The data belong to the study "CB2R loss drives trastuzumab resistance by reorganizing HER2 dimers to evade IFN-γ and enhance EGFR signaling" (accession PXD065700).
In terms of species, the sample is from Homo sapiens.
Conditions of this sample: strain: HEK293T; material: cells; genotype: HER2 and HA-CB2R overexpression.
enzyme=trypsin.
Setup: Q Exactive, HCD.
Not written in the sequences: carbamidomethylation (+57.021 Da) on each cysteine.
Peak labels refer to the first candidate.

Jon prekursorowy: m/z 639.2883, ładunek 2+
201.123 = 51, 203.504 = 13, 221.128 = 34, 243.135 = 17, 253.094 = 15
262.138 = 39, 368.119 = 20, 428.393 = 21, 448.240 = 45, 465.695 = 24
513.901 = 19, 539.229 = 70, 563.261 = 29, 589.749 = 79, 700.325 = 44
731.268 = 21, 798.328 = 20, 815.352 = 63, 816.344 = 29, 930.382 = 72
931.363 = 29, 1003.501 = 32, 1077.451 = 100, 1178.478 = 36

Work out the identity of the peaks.
262.138 -> y2; 448.240 -> y4; 563.261 -> y5; 700.325 -> y6; 815.352 -> y7; 930.382 -> y8; 465.695 -> y8 2+; 1077.451 -> y9; 539.229 -> y9 2+; 1178.478 -> y10; 589.749 -> y10 2+; 201.123 -> b2; 798.328 -> y7-NH3; 253.094 -> int. DH; 368.119 -> int. DDH

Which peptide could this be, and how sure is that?
VTFDDHDSVDK - 99%

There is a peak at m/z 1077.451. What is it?
The peak at m/z 1077.451 comes from y9, that is, the last 9 residues (FDDHDSVDK), charge 1+.

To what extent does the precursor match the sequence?
Taking 639.2859 as the calculated m/z, the error equals +3.8 ppm.

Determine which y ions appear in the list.
y2, y4, y5, y6, y7, y8, y9 and y10.

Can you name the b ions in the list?
b2.